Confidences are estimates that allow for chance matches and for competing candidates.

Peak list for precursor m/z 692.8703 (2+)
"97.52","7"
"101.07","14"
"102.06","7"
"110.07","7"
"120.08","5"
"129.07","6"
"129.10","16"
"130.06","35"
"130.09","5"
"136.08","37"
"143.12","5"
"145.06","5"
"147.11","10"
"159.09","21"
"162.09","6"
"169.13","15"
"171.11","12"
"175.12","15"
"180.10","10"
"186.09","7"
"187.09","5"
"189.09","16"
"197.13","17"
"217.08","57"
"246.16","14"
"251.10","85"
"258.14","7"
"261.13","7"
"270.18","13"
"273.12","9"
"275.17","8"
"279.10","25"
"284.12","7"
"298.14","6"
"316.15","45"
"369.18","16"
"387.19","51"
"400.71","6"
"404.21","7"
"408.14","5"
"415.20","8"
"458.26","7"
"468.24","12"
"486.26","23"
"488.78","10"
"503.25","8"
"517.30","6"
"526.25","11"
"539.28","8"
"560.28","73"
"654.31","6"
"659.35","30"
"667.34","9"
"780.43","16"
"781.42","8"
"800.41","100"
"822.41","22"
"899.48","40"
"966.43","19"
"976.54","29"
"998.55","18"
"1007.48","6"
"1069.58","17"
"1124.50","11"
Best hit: SEVAVVPADLEQK (confidence 99%)
PTMs: none; Calculated mass: 1383.7246 Da; Precursor error: +1.1 ppm; Intensity explained: 46%; Backbone bonds with an ion: 9 of 12; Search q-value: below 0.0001; Neutral mass: 1383.726 Da; Stretches of unproven order: S1-E2, P7-D9
Peaks accounted for:
y1	147.11
y2	275.17
y3	404.21
y4	517.30
y7	800.41
y7²⁺	400.71
y8	899.48
y9	998.55
y10	1069.58
b2	217.08
b3	316.15
b4	387.19
b5	486.26
y1-H2O	129.10
y1-NH3	130.09
y2-NH3	258.14
b3-H2O	298.14
b4-H2O	369.18
b5-H2O	468.24
a2	189.09
a5	458.26
int VAV	270.18
int PAD	284.12
int PADLE	526.25
int PADLEQ	654.31
imm Q	101.07
imm E	102.06

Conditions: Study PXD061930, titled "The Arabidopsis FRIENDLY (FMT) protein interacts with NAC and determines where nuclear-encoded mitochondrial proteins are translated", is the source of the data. Organism: Arabidopsis thaliana. Recorded for this sample: material: seedlings; time: 8 days growth, 6 h biotin labelling; medium: liquid medium; extract: streptavidin-purified biotinylated proteins, on-bead trypsin digest. The digestion used trypsin. Instrument for these spectra: Q Exactive Plus.